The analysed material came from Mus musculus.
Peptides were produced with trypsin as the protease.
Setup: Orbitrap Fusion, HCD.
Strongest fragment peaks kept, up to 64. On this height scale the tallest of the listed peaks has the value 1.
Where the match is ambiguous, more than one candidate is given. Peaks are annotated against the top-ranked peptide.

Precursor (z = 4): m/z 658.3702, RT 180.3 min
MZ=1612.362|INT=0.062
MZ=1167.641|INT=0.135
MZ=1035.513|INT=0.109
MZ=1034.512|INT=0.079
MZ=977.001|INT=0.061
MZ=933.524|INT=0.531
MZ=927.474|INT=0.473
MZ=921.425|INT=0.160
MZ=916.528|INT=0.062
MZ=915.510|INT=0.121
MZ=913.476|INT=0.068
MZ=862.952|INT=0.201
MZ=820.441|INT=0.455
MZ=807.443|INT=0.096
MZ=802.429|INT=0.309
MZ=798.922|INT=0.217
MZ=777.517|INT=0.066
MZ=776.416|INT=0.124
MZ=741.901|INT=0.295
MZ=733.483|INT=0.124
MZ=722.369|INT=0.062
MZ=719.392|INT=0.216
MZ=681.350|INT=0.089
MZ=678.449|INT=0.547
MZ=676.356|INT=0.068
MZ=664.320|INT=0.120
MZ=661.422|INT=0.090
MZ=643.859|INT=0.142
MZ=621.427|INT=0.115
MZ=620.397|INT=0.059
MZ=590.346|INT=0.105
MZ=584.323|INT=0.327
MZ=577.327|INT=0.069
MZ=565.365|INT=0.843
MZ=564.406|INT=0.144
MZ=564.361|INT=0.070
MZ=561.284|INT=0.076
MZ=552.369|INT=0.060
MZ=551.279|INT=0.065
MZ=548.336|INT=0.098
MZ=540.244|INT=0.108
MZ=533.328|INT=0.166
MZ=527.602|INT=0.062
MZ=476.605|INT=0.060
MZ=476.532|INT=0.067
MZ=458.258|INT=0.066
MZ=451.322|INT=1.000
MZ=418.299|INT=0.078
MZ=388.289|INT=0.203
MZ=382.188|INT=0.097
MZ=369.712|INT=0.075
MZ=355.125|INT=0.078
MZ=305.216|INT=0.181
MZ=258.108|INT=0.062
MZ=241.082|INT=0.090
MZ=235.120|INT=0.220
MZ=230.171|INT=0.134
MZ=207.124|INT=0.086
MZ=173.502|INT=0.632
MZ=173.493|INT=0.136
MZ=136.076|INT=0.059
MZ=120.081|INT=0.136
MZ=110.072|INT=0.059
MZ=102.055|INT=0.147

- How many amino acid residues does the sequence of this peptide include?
  Residues: 18.

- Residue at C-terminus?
  Lysine [K].

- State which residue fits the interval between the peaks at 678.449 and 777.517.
  The step is 99.068; valine (V) has residue mass 99.068 and matches it.

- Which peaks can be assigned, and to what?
  y1 (451.322), y2 (565.365), y3 (678.449), y4 (777.517), b1 (418.299), b2 (533.328), b3 (590.346), b4 (719.392), b5 (820.441), b6 (933.524), b8 (1167.641), b8²⁺ (584.323), b11²⁺ (741.901), b12²⁺ (798.922), b13²⁺ (862.952), b14²⁺ (927.474), b15²⁺ (977.001), y2-NH3 (548.336), y3-NH3 (661.422), b5-H2O (802.429), b6-H2O (915.510), internal PH-CO (207.124), internal PH (235.120), internal QE (258.108), internal PHF (382.188), internal PANQE (540.244), internal PHFPAN (664.320), immonium E (102.055), immonium H (110.072), immonium F (120.081), whole tag (305.216)

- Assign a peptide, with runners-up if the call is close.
  (+304.21)-LDGETIPHFPANQEVLNK(+304.21), probability 0.90

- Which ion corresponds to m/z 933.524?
  m/z 933.524 is assigned as b6, that is, the first 6 residues (LDGETI), charge 1+.

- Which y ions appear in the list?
  y1, y2, y3 and y4.

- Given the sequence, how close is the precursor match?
  Theoretical m/z 658.3663; mass error +5.9 ppm.